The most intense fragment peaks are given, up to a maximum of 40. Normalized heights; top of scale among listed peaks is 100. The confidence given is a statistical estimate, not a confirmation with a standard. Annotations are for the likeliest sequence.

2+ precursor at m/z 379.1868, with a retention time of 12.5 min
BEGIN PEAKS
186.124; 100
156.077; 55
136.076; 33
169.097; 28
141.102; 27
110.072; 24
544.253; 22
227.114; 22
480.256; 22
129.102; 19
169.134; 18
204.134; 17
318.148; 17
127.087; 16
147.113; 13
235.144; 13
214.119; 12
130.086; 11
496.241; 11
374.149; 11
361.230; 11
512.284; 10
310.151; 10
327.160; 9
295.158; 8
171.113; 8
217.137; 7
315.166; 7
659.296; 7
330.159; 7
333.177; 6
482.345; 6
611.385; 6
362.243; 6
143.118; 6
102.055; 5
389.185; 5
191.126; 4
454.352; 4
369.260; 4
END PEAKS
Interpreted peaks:
| m/z | ion |
|---|---|
| 156.077 | y1 |
| 227.114 | y2 |
| 374.149 | y3 |
| 544.253 | y5 |
| 214.119 | b2 |
| 310.151 | y3-CH4SO |
| 480.256 | y5-CH4SO |
| 186.124 | a2 |
| 318.148 | int(GIM[Oxidation]) |
| 389.185 | int(GIM[Oxidation]A) |
| 110.072 | imm H |
ID: NVGIM[Oxidation]AH (confidence 0.95)
PTMs: oxidation on M5
Formula: C31H52N10O10S
Precursor mass error: +0.2 ppm
Intensity explained: 48%
Backbone bonds with an ion: 4 of 6
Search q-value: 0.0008
Measured neutral mass: 756.359 Da
Cleavage: one end was not made by the enzyme

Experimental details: Digestion enzyme: trypsin. These are HCD spectra acquired on Q Exactive HF.